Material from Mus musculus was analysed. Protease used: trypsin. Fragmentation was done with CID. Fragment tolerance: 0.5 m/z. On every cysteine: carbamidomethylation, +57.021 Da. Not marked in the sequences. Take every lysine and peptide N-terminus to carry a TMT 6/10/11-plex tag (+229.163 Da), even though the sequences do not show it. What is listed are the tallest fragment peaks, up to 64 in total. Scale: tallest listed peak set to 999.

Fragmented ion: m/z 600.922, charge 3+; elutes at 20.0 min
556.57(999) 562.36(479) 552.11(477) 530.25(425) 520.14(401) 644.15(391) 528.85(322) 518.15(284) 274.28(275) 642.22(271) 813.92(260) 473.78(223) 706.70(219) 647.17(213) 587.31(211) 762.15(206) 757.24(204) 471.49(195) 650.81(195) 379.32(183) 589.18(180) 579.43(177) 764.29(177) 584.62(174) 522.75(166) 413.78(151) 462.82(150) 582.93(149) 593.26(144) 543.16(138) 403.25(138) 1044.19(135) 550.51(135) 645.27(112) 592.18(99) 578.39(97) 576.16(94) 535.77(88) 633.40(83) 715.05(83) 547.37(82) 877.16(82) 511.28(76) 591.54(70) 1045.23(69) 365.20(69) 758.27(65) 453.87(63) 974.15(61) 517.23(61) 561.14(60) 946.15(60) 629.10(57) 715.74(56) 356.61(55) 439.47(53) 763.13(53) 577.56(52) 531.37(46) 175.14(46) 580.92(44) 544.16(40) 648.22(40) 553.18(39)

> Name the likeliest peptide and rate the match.
  QGDNIS[Phospho]DDEDEVR (prob. 99%)

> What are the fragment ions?
175.14 y1, 274.28 y2, 403.25 y3, 518.15 y4, 647.17 y5, 762.15 y6, 877.16 y7, 1044.19 y8, 522.75 y8(2+), 579.43 y9(2+), 530.25 b3, 644.15 b4, 757.24 b5, 462.82 b6(2+), 520.14 b7(2+), 577.56 b8(2+), 642.22 b9(2+), 764.29 b11(2+), 813.92 b12(2+), 629.10 y5-H2O, 946.15 y8-H3PO4, 473.78 y8-H3PO4(2+), 587.31 y10-H3PO4(2+), 413.78 b6-H3PO4(2+), 471.49 b7-H3PO4(2+), 511.28 b7-H2O(2+), 528.85 b8-H3PO4(2+), 593.26 b9-H3PO4(2+), 633.40 b9-H2O(2+), 650.81 b10-H3PO4(2+), 715.05 b11-H3PO4(2+), 531.37 b3 isotope, 645.27 b4 isotope, 648.22 y5 isotope, 758.27 b5 isotope, 763.13 y6 isotope, 1045.23 y8 isotope

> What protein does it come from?
Syntaxin-4 (Stx4, P70452), residues 10 to 22 (not unique: other genes encoding it, 1).

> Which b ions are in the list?
b3, b4, b5, b6, b7, b8, b9, b11 and b12.

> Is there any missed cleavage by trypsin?
No site was missed.